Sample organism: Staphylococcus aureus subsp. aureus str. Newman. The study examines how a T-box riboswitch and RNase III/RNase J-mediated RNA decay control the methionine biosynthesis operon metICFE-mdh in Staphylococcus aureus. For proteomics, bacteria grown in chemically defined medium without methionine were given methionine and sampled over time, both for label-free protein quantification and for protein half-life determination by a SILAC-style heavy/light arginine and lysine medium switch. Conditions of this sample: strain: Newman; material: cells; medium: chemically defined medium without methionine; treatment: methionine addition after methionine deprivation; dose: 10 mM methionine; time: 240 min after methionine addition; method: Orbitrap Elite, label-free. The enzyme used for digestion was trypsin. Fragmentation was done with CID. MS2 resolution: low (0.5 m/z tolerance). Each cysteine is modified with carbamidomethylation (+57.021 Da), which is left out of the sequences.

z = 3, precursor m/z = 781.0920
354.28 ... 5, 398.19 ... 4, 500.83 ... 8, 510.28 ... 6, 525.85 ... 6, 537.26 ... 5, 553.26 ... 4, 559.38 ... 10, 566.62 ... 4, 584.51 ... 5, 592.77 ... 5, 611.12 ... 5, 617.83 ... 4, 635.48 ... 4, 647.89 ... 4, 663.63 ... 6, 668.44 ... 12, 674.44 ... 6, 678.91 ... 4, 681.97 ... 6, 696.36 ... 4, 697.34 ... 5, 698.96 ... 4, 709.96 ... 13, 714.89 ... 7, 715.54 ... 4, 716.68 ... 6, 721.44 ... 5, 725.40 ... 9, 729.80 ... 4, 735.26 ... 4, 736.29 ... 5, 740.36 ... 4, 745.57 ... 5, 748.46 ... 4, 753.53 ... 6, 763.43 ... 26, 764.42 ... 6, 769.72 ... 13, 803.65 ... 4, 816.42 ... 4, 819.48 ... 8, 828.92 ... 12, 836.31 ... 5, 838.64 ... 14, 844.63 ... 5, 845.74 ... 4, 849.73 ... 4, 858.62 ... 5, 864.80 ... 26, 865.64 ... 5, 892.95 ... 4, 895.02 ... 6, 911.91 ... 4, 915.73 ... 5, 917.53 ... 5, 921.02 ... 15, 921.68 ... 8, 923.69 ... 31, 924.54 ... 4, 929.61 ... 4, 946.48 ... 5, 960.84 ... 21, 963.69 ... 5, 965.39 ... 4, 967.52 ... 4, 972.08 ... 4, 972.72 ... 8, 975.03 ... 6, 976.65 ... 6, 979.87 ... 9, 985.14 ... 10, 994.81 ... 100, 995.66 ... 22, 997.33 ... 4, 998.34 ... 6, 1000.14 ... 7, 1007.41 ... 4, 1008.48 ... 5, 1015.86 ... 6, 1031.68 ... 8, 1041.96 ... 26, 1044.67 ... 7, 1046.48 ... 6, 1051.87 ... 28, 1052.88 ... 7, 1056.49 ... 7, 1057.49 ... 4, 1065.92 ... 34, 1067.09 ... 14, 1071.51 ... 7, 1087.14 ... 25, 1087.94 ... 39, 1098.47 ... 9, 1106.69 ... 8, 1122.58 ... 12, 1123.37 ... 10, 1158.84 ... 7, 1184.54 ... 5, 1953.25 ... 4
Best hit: PAANPYMALAAILEAGLDGIKNK (0.99)
Calculated mass: 2340.2512 Da; Error: +1.3 ppm; Backbone bonds with an ion: 16 of 22; Measured neutral mass: 2340.254 Da
Peak assignments: y19++ = 994.81, y20++ = 1051.87, y15++ = 763.43, y17++ = 864.80, y21++ = 1087.14, y22++ = 1122.58, y5+ = 559.38, y21+++ = 725.40, b22++ = 1098.47, b10++ = 500.83, y10+ = 1044.67, b11+ = 1071.51, y6+ = 674.44, b12+ = 1184.54, b4+ = 354.28, b12++ = 592.77, y9+ = 915.73, y8+ = 844.63, b9+ = 929.61, b8+ = 816.42